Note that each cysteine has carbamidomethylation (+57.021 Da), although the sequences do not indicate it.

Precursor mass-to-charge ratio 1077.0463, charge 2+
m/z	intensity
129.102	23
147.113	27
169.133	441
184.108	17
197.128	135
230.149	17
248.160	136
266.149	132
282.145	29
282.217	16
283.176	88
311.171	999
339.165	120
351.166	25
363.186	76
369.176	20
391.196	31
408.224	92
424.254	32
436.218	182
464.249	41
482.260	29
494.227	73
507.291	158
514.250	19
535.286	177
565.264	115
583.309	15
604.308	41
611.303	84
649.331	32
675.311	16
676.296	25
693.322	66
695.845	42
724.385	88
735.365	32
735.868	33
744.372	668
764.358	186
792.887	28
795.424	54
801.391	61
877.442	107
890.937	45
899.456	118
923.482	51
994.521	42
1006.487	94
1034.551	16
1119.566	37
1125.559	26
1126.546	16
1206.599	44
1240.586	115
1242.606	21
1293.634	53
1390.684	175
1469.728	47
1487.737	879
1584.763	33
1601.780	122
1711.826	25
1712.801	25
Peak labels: 147.113 is y1 | 248.160 is y2 | 363.186 is y3 | 494.227 is y4 | 565.264 is y5 | 693.322 is y6 | 764.358 is y7 | 877.442 is y8 | 1006.487 is y9 | 1119.566 is y10 | 1206.599 is y11 | 1293.634 is y12 | 1390.684 is y13 | 695.845 is y13^2 | 1487.737 is y14 | 744.372 is y14^2 | 1601.780 is y15 | 801.391 is y15^2 | 899.456 is y17^2 | 129.102 is y1-18 | 230.149 is y2-18 | 675.311 is y6-18 | 676.296 is y6-17 | 1469.728 is y14-18 | 735.365 is y14-18^2 | 1584.763 is y15-17 | 792.887 is y15-17^2 | 890.937 is y17-17^2 | 339.165 is b3-17 | 436.218 is b4-17 | 535.286 is b5-17 | 649.331 is b6-17 | 169.133 is internal-PV-28 | 197.128 is internal-PV | 282.145 is internal-PPS | 311.171 is internal-PVN | 369.176 is internal-PPSS | 408.224 is internal-PVNP | 424.254 is internal-NLPV | 482.260 is internal-PPSSL | 514.250 is internal-PSSLE | 611.303 is internal-PPSSLE | 735.868 is y14-18^2 iso1
Putative IDs:
1. QNLPVNPPSSLEIAQAMDTK | secure, 99%
Calculated mass: 2152.0834 Da | Error: -2.5 ppm | Intensity explained: 85% | Bond coverage: 16 of 19 | Observed mass: 2152.078 Da

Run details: Species of origin: Homo sapiens. Fragmentation was carried out by HCD.